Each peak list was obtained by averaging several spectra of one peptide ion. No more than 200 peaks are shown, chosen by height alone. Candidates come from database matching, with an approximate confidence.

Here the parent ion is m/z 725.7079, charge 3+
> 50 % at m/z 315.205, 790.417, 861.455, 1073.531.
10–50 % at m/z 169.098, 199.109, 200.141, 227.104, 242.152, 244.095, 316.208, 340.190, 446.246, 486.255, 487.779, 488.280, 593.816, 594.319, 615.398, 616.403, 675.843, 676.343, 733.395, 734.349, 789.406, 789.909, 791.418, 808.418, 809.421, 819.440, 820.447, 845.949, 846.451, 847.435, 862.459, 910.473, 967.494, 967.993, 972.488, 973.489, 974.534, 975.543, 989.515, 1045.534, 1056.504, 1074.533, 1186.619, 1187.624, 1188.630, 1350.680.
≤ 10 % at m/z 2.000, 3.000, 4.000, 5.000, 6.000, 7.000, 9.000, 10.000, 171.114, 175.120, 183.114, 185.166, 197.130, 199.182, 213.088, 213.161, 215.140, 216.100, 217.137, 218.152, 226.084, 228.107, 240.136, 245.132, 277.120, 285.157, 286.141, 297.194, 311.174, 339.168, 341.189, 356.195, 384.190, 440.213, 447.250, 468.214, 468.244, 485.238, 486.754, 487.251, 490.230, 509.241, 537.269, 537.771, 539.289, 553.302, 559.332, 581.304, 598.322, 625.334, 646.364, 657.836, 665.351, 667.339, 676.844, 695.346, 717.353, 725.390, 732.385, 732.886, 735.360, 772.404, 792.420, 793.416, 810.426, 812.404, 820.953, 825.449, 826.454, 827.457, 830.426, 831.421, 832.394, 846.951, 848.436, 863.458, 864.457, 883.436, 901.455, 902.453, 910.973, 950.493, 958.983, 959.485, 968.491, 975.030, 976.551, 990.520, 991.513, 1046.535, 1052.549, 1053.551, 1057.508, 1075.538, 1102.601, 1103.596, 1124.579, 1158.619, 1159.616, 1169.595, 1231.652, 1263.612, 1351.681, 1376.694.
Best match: AGLNEINLPELQAGSSIMPAK plus a sodium ion in place of a proton (+21.982 Da), site not determined
Confidence in the match: 99%
Other contenders: none close
From protein: Aspartate ammonia-lyase (aspA, P0AC38)
Location: 307-327
Protein's organism: Escherichia coli
Labelled peaks: 218.152 [y2], 315.205 [y3], 446.246 [y4], 559.332 [y5], 646.364 [y6], 733.395 [y7], 790.417 [y8], 861.455 [y9], 989.515 [y10], 1102.601 [y11], 1350.680 [y13], 675.843 [y13^2+], 732.385 [y14^2+], 789.406 [y15^2+], 845.949 [y16^2+], 910.473 [y17^2+], 967.494 [y18^2+], 1052.549 [y20^2+], 242.152 [b3], 356.195 [b4], 485.238 [b5], 598.322 [b6], 825.449 [b8], 1073.531 [b10], 1186.619 [b11], 200.141 [y2-H2O], 297.194 [y3-H2O], 772.404 [y8-H2O], 972.488 [y10-NH3], 486.255 [y10-H2O^2+], 958.983 [y18-NH3^2+], 339.168 [b4-NH3], 468.214 [b5-NH3], 695.346 [b7-NH3], 808.418 [b8-NH3], 1056.504 [b10-NH3], 1169.595 [b11-NH3], 1045.534 [a10], 1158.619 [a11], 169.098 [PA internal], 171.114 [GL internal], 216.100 [AGS internal], 217.137 [IM-CO internal], 226.084 [NE-H2O internal], 244.095 [NE internal], 245.132 [IM internal], 285.157 [GLN internal], 490.230 [PE[Cation:Na]LQ internal], 316.208 [y3 M+1], 447.250 [y4 M+1], 486.754 [y10-H2O^2+ M+1], 487.251 [y10-H2O^2+ M+2], 676.343 [y13^2+ M+1], 676.844 [y13^2+ M+2], 732.886 [y14^2+ M+1], 789.909 [y15^2+ M+1], 791.418 [y8 M+1], 792.420 [y8 M+2], 793.416 [y8 M+3], 809.421 [b8-NH3 M+1], 810.426 [b8-NH3 M+2], 826.454 [b8 M+1], 827.457 [b8 M+2], 846.451 [y16^2+ M+1], 846.951 [y16^2+ M+2], 862.459 [y9 M+1], 863.458 [y9 M+2], 864.457 [y9 M+3], 910.973 [y17^2+ M+1], 959.485 [y18-NH3^2+ M+1], 967.993 [y18^2+ M+1], 968.491 [y18^2+ M+2], 973.489 [y10-NH3 M+1], 990.520 [y10 M+1], 991.513 [y10 M+2], 1046.535 [a10 M+1], 1057.508 [b10-NH3 M+1], 1074.533 [b10 M+1], 1075.538 [b10 M+2], 1103.596 [y11 M+1], 1159.616 [a11 M+1], 1187.624 [b11 M+1], 1188.630 [b11 M+2], 1351.681 [y13 M+1]

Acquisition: Origin (species): Escherichia coli. The fragments were produced by HCD.